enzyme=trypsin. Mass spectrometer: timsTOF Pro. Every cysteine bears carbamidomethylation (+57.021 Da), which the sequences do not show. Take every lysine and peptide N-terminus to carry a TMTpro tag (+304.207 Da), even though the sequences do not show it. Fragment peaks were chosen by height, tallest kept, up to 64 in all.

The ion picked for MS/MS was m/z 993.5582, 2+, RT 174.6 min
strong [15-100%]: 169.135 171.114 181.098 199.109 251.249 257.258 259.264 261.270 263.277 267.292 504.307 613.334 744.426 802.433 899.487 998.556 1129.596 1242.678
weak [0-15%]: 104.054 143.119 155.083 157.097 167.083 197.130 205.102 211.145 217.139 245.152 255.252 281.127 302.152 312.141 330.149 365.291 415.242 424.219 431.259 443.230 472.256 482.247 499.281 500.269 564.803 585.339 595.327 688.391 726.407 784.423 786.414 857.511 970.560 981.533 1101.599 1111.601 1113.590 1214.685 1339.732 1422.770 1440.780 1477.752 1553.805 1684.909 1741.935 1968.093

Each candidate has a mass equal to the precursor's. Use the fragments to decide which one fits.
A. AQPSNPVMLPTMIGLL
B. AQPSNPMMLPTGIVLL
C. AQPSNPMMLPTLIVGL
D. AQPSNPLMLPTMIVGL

Answer: A

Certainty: firm, 99%
Annotation:
744.426: y_7
857.511: y_8
504.307: b_2
688.391: b_4
802.433: b_5
899.487: b_6
998.556: b_7
1129.596: b_8
1242.678: b_9
1339.732: b_10
1440.780: b_11
1684.909: b_13
1741.935: b_14
784.423: b_5-H2O
981.533: b_7-NH3
1422.770: b_11-H2O
1553.805: b_12-H2O
970.560: a_7
1101.599: a_8
1214.685: a_9
143.119: internal-IG-CO
171.114: internal-IG
181.098: internal-PT-H2O
199.109: internal-PT
211.145: internal-LP
302.152: internal-MIG
330.149: internal-PTM
443.230: internal-MLPT
613.334: internal-PTMIGL
104.054: imm. M